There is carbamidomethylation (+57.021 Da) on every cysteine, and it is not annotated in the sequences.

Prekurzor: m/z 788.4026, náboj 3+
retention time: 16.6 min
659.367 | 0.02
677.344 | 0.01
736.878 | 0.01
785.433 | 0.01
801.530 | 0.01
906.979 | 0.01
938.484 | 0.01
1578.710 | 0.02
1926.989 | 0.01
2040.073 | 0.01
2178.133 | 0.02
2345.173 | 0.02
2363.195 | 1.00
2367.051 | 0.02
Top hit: GEHLNLNILPDHPAAETPPAEK 0.60
Identified fragments: 736.878 is y14++, 906.979 is y17++, 1926.989 is y18+, 2040.073 is y19+, 677.344 is b12++, 2363.195 is prec+

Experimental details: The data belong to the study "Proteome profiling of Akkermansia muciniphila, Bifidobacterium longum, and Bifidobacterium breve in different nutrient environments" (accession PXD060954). Material from Akkermansia muciniphila ATCC BAA-835 was analysed. Recorded for this sample: strain: ATCC BAA-835; treatment: monoculture; medium: BHI base medium; material: cell pellet; time: 24 h. Digestion protease: trypsin. The instrument in this experiment was timsTOF Pro.